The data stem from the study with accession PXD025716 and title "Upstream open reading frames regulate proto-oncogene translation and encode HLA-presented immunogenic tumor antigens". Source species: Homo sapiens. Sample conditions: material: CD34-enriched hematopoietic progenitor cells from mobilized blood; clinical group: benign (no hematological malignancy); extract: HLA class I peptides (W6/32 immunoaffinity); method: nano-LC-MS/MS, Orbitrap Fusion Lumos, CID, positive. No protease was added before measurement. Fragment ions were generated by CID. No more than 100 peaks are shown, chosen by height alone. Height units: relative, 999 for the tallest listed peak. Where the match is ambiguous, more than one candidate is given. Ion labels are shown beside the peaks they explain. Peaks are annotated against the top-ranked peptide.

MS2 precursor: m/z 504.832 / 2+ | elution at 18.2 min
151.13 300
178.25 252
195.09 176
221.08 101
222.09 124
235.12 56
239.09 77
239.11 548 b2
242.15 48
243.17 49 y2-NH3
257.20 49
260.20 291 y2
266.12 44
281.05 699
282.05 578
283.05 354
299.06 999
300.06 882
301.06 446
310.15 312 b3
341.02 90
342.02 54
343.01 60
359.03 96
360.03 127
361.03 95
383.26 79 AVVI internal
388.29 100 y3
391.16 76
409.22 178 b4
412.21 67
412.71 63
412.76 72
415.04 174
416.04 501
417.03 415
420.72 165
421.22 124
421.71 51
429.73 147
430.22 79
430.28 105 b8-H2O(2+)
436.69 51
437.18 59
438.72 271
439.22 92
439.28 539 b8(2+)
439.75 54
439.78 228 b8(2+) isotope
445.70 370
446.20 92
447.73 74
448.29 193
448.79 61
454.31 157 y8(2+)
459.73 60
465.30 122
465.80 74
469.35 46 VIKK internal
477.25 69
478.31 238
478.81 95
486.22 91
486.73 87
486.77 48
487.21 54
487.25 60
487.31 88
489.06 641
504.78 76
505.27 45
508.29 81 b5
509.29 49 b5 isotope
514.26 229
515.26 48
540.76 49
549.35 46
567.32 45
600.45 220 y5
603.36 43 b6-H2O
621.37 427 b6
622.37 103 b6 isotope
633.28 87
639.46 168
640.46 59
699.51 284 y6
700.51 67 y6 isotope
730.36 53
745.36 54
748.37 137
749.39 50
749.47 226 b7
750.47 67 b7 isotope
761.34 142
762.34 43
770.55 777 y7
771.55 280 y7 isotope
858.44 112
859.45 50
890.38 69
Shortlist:
#1 THAVVIKKL: almost certain
Mods: none
Elemental formula: C47H85N13O11
Explained intensity: 30%
Cleavages seen: 8 of 8
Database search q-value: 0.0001
Order not shown by the fragments: none